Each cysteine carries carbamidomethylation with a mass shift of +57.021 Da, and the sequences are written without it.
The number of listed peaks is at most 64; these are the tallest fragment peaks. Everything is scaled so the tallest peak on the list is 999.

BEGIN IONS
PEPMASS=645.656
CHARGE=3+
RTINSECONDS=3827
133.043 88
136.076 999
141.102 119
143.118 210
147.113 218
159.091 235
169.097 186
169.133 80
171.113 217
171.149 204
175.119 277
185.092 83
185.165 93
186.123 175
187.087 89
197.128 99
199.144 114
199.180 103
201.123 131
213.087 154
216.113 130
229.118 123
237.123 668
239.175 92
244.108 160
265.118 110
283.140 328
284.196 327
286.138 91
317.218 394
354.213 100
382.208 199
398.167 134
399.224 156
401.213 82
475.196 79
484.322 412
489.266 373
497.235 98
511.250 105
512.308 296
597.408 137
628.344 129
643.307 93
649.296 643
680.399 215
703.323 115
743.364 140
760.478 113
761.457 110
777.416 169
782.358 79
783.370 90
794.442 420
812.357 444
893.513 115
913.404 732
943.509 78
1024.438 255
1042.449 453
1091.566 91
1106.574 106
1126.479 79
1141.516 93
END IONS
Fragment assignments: 147.113: y1+, 317.218: y3+, 489.266: y5+, 649.296: y6+, 812.357: y7+, 913.404: y8+, 1042.449: y9+, 1141.516: y10+, 171.113: b2+, 284.196: b3+, 512.308: b5+, 680.399: b7+, 794.442: b8+, 893.513: b9+, 398.167: y7-NH3++, 1024.438: y9-H2O+, 703.323: y13-H2O++, 777.416: b8-NH3+, 1106.574: b11-NH3+, 143.118: a2+, 141.102: internal PA-CO, 169.097: internal PA, 185.092: internal DP-CO, 201.123: internal LD-CO, 213.087: internal DP, 229.118: internal LD, 237.123: internal TY-CO, 265.118: internal TY, 283.140: internal PAN, 286.138: internal DGL, 382.208: internal PANV, 399.224: internal GLLD, 511.250: internal PANVE, 133.043: imm. C(cam), 136.076: imm. Y
Rank 1: LGLLDPANVETYCGDGLK [near certain, 99%]
Share of listed intensity explained: 72%
Bonds covered: 12 of 17
Stretches of unproven order: L1-G2, L4-D5, P6-A7, G14-D15, G16-L17

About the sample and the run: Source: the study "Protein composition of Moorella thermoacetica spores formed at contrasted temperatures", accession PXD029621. Source organism: Moorella thermoacetica ATCC 39073. Experimental condition: strain: ATCC 39073; material: spores; treatment: sporulation at 55 °C; medium: meat liver agar; extract: total spore protein extract. Protease used: trypsin. The fragmentation method was HCD, and the measurements were made on Exactive Plus.